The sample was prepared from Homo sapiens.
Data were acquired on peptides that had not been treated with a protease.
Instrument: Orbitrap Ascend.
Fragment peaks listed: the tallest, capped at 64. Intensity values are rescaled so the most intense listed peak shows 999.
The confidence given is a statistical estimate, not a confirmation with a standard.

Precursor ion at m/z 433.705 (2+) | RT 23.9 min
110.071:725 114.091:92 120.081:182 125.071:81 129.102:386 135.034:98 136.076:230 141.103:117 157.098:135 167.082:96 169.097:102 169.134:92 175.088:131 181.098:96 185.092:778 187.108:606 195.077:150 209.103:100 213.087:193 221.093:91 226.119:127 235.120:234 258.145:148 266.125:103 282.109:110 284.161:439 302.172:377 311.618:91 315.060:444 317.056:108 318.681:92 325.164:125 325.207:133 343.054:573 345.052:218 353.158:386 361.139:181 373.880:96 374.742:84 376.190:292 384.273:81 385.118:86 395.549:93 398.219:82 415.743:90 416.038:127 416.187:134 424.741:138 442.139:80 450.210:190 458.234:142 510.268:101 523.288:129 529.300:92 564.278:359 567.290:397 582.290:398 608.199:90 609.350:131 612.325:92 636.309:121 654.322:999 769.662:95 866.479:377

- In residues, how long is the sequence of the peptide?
  9 residues in total.

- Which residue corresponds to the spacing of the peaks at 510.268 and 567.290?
  Between the peaks lies a gap of 57.022, matching glycine (G), for which the residue mass is 57.021.

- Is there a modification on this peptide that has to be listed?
  No, nothing to report.

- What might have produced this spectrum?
  DPSGAHPSV [99%]

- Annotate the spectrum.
  654.322 y7 | 185.092 a2 | 110.071 imm H | 187.108 y2-H2O | 284.161 y3-H2O | 567.290 y6 | 353.158 SGAH internal | 302.172 y3 | 376.190 y8 2+ | 213.087 b2 | 450.210 PSGAH internal | 195.077 b2-H2O | 636.309 y7-H2O | 282.109 b3-H2O | 266.125 GAH internal | 510.268 y5